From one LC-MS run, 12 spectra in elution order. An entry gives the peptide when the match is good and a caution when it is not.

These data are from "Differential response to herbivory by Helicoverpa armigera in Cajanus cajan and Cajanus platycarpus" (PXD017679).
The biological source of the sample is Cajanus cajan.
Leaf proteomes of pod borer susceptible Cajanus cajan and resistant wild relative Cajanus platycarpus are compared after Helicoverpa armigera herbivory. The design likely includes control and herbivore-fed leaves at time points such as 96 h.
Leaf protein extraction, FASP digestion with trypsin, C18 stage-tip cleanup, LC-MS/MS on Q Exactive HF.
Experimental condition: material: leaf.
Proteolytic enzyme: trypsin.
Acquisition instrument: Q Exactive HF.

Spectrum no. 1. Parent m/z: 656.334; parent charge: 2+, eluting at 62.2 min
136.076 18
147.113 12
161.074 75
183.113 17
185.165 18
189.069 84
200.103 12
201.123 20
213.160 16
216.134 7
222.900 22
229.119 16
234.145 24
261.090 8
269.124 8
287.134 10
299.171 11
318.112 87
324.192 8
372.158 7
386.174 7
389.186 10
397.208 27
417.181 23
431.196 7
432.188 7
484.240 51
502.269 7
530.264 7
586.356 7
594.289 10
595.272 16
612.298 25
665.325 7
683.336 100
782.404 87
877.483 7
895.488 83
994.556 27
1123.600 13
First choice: GMEVLVAQSYSK, probability 0.99
Matched intensity: 92%
Taxon: Cajanus cajan
Fragment assignments:
136.076 18 imm(Y)
147.113 12 y1
161.074 75 a2
183.113 17 ?
185.165 18 int(VL-CO)
189.069 84 b2
200.103 12 int(AQ)
201.123 20 int(EV-CO)
213.160 16 int(VL)
216.134 7 y2-H2O
222.900 22 ?
229.119 16 int(EV)
234.145 24 y2
261.090 8 int(ME)
269.124 8 int(AQS-H2O)
287.134 10 int(AQS)
299.171 11 int(VAQ)
318.112 87 b3
324.192 8 ?
372.158 7 ?
386.174 7 ?
389.186 10 a4
397.208 27 y3
417.181 23 b4
431.196 7 ?
432.188 7 ?
484.240 51 y4
502.269 7 a5
530.264 7 b5
586.356 7 ?
594.289 10 y5-H2O
595.272 16 y5-NH3
612.298 25 y5
665.325 7 y6-H2O
683.336 100 y6
782.404 87 y7
877.483 7 y8-H2O
895.488 83 y8
994.556 27 y9
1123.600 13 y10

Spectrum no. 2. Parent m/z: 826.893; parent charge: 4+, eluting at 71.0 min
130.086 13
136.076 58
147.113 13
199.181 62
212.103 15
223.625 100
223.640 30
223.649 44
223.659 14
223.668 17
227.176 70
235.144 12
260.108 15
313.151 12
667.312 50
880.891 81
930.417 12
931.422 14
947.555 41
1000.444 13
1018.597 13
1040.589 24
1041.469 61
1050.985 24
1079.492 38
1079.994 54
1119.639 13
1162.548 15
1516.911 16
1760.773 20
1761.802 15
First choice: IIVC[Carbamidomethyl]AGGPNTYGPGSVPHSFNHPNYPYMEK via the M+1 peak, probability 0.90
Matched intensity: 61%
Taxon: Cajanus cajan
Fragment assignments:
130.086 13 y1-NH3
136.076 58 imm(Y)
147.113 13 y1
199.181 62 a2
212.103 15 int(PN)
223.625 100 ?
223.640 30 ?
223.649 44 ?
223.659 14 ?
223.668 17 ?
227.176 70 b2
235.144 12 ?
260.108 15 int(VC[Carbamidomethyl])
313.151 12 int(PNT)
667.312 50 y5
880.891 81 y14^2
930.417 12 y15^2
931.422 14 ?
947.555 41 ?
1000.444 13 ?
1018.597 13 ?
1040.589 24 ?
1041.469 61 y8
1050.985 24 y18^2
1079.492 38 y19^2
1079.994 54 y19^2 isotope
1119.639 13 ?
1162.548 15 ?
1516.911 16 ?
1760.773 20 y14
1761.802 15 ?

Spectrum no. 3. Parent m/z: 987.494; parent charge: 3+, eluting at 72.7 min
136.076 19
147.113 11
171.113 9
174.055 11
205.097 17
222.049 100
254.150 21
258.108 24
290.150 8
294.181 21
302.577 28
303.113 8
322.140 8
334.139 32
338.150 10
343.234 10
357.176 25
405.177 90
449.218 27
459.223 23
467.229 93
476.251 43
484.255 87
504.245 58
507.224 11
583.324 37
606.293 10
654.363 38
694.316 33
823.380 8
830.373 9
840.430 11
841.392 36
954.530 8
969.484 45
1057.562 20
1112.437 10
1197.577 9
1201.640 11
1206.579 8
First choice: LSAYLPKEDDHEMEVDAATSAIQTPVK via the M+2 peak, probability 0.25
Fragment assignments:
136.076 19 imm(Y)
147.113 11 y1
171.113 9 ?
174.055 11 ?
205.097 17 ?
222.049 100 ?
254.150 21 b3-H2O
258.108 24 ?
290.150 8 ?
294.181 21 ?
302.577 28 ?
303.113 8 ?
322.140 8 ?
334.139 32 ?
338.150 10 ?
343.234 10 y3
357.176 25 ?
405.177 90 ?
449.218 27 ?
459.223 23 ?
467.229 93 ?
476.251 43 ?
484.255 87 ?
504.245 58 ?
507.224 11 ?
583.324 37 ?
606.293 10 ?
654.363 38 ?
694.316 33 ?
823.380 8 ?
830.373 9 ?
840.430 11 ?
841.392 36 ?
954.530 8 ?
969.484 45 ?
1057.562 20 ?
1112.437 10 ?
1197.577 9 y22-NH3^2
1201.640 11 y12
1206.579 8 ?

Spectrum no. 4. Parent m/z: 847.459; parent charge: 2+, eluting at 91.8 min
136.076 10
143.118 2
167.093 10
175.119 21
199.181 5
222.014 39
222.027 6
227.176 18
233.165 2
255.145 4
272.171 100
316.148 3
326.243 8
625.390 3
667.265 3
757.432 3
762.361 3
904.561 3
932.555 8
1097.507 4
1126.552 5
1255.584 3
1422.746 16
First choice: ILVIEGLH[Carbamidomethyl]PMFDPR, probability 0.70
Fragment assignments:
136.076 10 ?
143.118 2 ?
167.093 10 ?
175.119 21 y1
199.181 5 a2
222.014 39 ?
222.027 6 ?
227.176 18 b2
233.165 2 ?
255.145 4 y2-NH3
272.171 100 y2
316.148 3 ?
326.243 8 b3
625.390 3 b6
667.265 3 ?
757.432 3 ?
762.361 3 y6
904.561 3 a8
932.555 8 b8
1097.507 4 ?
1126.552 5 y9
1255.584 3 y10
1422.746 16 b12

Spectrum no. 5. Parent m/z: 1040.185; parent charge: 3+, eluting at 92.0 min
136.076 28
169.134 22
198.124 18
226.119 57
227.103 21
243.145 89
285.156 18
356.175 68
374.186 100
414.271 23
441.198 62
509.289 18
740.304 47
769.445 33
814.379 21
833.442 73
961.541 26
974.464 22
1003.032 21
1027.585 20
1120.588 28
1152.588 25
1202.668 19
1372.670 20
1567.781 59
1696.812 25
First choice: NKMPVEDPSDPEWELFLQKPEVTM[Oxidation]LK via the M+2 peak, probability 0.50; or NKMPVEDPSDPEWELFLQ[Deamidated]KPEVTM[Oxidation]LK via the M+1 peak, probability 0.05
The extra dalton could be deamidation or an isotope peak.
Fragment assignments for the first candidate:
136.076 28 ?
169.134 22 ?
198.124 18 ?
226.119 57 b2-NH3
227.103 21 int(PE)
243.145 89 b2
285.156 18 ?
356.175 68 b3-H2O
374.186 100 b3
414.271 23 ?
441.198 62 int(PVED)
509.289 18 ?
740.304 47 ?
769.445 33 y7-CH4SO
814.379 21 b7
833.442 73 y7
961.541 26 y8
974.464 22 ?
1003.032 21 ?
1027.585 20 ?
1120.588 28 ?
1152.588 25 ?
1202.668 19 y10
1372.670 20 ?
1567.781 59 ?
1696.812 25 ?

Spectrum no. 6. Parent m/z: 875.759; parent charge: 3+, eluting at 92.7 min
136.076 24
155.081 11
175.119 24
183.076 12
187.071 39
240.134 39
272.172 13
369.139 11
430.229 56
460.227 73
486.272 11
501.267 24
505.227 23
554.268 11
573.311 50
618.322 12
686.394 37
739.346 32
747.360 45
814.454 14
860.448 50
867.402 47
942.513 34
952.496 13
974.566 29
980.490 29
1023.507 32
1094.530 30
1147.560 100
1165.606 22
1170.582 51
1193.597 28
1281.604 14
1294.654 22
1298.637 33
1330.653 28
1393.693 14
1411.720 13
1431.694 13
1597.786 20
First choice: QAGEVSGFHNWLQFYLEEEKGR via the M+1 peak, probability 0.90
Matched intensity: 32%
Fragment assignments:
136.076 24 imm(Y)
155.081 11 ?
175.119 24 y1
183.076 12 b2-NH3
187.071 39 ?
240.134 39 ?
272.172 13 ?
369.139 11 b4-NH3
430.229 56 ?
460.227 73 ?
486.272 11 ?
501.267 24 ?
505.227 23 b10-H2O^2
554.268 11 ?
573.311 50 ?
618.322 12 y5
686.394 37 ?
739.346 32 ?
747.360 45 y6
814.454 14 ?
860.448 50 y7
867.402 47 ?
942.513 34 ?
952.496 13 ?
974.566 29 ?
980.490 29 ?
1023.507 32 y8
1094.530 30 ?
1147.560 100 ?
1165.606 22 ?
1170.582 51 y9
1193.597 28 ?
1281.604 14 y10-NH3
1294.654 22 ?
1298.637 33 y10
1330.653 28 ?
1393.693 14 y11-H2O
1411.720 13 y11
1431.694 13 ?
1597.786 20 y12

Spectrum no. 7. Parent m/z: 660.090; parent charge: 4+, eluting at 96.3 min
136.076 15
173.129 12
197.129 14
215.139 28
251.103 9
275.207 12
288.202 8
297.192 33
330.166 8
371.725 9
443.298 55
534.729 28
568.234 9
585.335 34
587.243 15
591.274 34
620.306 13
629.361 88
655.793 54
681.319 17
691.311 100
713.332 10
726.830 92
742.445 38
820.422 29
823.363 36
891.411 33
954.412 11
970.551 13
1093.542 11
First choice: ADREDVHMNIEAALTDLIGEPAKK via the M+1 peak, probability 0.99
Matched intensity: 81%
Taxon: Cajanus cajan
Fragment assignments:
136.076 15 ?
173.129 12 ?
197.129 14 int(LT-H2O)
215.139 28 int(LT)
251.103 9 ?
275.207 12 y2
288.202 8 ?
297.192 33 int(PAK)
330.166 8 int(LTD)
371.725 9 y7^2
443.298 55 y4
534.729 28 b9^2
568.234 9 ?
585.335 34 ?
587.243 15 b5
591.274 34 b10^2
620.306 13 ?
629.361 88 y6
655.793 54 b11^2
681.319 17 ?
691.311 100 b12^2
713.332 10 ?
726.830 92 b13^2
742.445 38 y7
820.422 29 ?
823.363 36 b7
891.411 33 b16^2
954.412 11 b8
970.551 13 y9
1093.542 11 ?

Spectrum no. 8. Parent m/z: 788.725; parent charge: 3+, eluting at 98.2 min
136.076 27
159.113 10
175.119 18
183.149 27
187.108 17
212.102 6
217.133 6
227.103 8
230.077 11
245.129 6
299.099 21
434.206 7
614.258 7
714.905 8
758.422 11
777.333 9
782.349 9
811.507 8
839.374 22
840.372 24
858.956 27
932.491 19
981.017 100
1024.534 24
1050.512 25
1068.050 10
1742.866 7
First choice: DNSSPFSNSSC[Carbamidomethyl]ITRPLAEILR, probability 0.90
Matched intensity: 59%
Taxon: Cajanus cajan
Fragment assignments:
136.076 27 ?
159.113 10 ?
175.119 18 y1
183.149 27 ?
187.108 17 ?
212.102 6 ?
217.133 6 int(PF-CO)
227.103 8 ?
230.077 11 b2
245.129 6 int(PF)
299.099 21 b3-H2O
434.206 7 ?
614.258 7 ?
714.905 8 y12^2
758.422 11 y13^2
777.333 9 b14^2
782.349 9 ?
811.507 8 y7
839.374 22 ?
840.372 24 ?
858.956 27 y15^2
932.491 19 y16^2
981.017 100 y17^2
1024.534 24 y18^2
1050.512 25 ?
1068.050 10 y19^2
1742.866 7 ?

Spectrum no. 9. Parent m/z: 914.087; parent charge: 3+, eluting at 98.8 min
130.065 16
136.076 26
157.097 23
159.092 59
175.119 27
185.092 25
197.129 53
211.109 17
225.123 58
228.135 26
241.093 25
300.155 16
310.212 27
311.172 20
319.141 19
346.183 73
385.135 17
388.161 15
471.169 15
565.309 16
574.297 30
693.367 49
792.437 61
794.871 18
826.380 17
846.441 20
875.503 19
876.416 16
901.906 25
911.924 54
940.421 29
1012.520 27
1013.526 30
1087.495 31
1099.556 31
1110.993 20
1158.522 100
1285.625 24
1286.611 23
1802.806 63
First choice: LNGSFPSFSPDGDFIAFNHDLDGNR via the M+1 peak, probability 0.90
Matched intensity: 38%
Taxon: Cajanus cajan
Fragment assignments:
130.065 16 ?
136.076 26 ?
157.097 23 ?
159.092 59 ?
175.119 27 y1
185.092 25 ?
197.129 53 ?
211.109 17 b2-NH3
225.123 58 ?
228.135 26 b2
241.093 25 ?
300.155 16 ?
310.212 27 ?
311.172 20 ?
319.141 19 ?
346.183 73 y3
385.135 17 int(PDGD)
388.161 15 ?
471.169 15 ?
565.309 16 ?
574.297 30 y5
693.367 49 ?
792.437 61 ?
794.871 18 ?
826.380 17 y7
846.441 20 ?
875.503 19 ?
876.416 16 ?
901.906 25 y16^2
911.924 54 ?
940.421 29 y8
1012.520 27 ?
1013.526 30 ?
1087.495 31 y9
1099.556 31 ?
1110.993 20 y20^2
1158.522 100 y10
1285.625 24 ?
1286.611 23 ?
1802.806 63 y16

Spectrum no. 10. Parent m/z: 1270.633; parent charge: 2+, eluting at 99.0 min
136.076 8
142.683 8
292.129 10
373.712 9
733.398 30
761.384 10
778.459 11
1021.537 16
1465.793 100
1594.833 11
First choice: TYYQFELEPPHIFITATAAGNR via the M+1 peak, probability 0.60
Fragment assignments:
136.076 8 imm(Y)
142.683 8 ?
292.129 10 int(YQ)
373.712 9 ?
733.398 30 y14^2
761.384 10 y8
778.459 11 ?
1021.537 16 y10
1465.793 100 y14
1594.833 11 y15

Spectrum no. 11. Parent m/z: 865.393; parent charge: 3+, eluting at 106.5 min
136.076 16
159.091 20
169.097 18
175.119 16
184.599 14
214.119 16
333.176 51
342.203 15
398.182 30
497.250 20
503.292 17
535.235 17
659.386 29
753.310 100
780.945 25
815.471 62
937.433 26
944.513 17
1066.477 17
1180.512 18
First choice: VNPWNVEATAEAMNEAISMSDGEK via the M+1 peak, probability 0.90
Matched intensity: 58%
Taxon: Cajanus cajan
Fragment assignments:
136.076 16 ?
159.091 20 imm(W)
169.097 18 ?
175.119 16 ?
184.599 14 ?
214.119 16 b2
333.176 51 y3
342.203 15 ?
398.182 30 int(NPW)
497.250 20 b4
503.292 17 ?
535.235 17 y5
659.386 29 ?
753.310 100 y7
780.945 25 ?
815.471 62 ?
937.433 26 y9
944.513 17 ?
1066.477 17 y10
1180.512 18 y11

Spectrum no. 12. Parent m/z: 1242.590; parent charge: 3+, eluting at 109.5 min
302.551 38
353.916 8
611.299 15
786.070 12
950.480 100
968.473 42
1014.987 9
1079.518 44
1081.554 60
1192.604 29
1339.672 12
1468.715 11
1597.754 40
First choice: HLLAHGHSDIPEEETFTNVEEFLEPLELC[Carbamidomethyl]YR via the M+1 peak, probability 0.85; or HLLAHGHSDIPEEETFTN[Deamidated]VEEFLEPLELC[Carbamidomethyl]YR, probability 0.05
The extra dalton could be deamidation or an isotope peak.
Matched intensity: 86%
Taxon: Cajanus cajan
Fragment assignments for the first candidate:
302.551 38 ?
353.916 8 ?
611.299 15 y4
786.070 12 ?
950.480 100 y7
968.473 42 b9
1014.987 9 b18^2
1079.518 44 y8
1081.554 60 b10
1192.604 29 y9
1339.672 12 y10
1468.715 11 y11
1597.754 40 y12